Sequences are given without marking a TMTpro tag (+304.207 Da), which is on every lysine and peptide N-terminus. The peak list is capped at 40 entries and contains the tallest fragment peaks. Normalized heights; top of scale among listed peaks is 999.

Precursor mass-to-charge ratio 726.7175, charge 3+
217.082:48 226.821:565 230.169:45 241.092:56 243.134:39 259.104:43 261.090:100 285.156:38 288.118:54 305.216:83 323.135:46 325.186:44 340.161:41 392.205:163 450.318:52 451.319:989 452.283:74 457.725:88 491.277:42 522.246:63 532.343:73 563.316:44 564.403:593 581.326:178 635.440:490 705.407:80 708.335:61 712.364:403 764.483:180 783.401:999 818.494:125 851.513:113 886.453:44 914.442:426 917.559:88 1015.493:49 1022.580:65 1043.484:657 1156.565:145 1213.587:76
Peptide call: FEMAMELGNSEAIK (99%)
Elemental formula: C83[13C]14H158N18[15N]4O29S2
Calculated monoisotopic mass: 2177.1358 Da
Precursor mass error: -2.3 ppm
Share of listed intensity explained: 79%
Stretches of unproven order: none
Fragment ions:
217.082 48 int(SE)
226.821 565 none
230.169 45 none
241.092 56 int(GNS-H2O)
243.134 39 int(EL)
259.104 43 int(GNS)
261.090 100 int(EM)
285.156 38 int(LGN)
288.118 54 int(SEA)
305.216 83 intact tag
323.135 46 none
325.186 44 none
340.161 41 none
392.205 163 none
450.318 52 none
451.319 989 y1
452.283 74 b1
457.725 88 none
491.277 42 none
522.246 63 none
532.343 73 none
563.316 44 b2-H2O
564.403 593 y2
581.326 178 b2
635.440 490 y3
705.407 80 none
708.335 61 none
712.364 403 b3
764.483 180 y4
783.401 999 b4
818.494 125 none
851.513 113 y5
886.453 44 a5
914.442 426 b5
917.559 88 none
1015.493 49 a6
1022.580 65 y7
1043.484 657 b6
1156.565 145 b7
1213.587 76 b8

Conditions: The protease used was trypsin. Acquired on Orbitrap Fusion Lumos.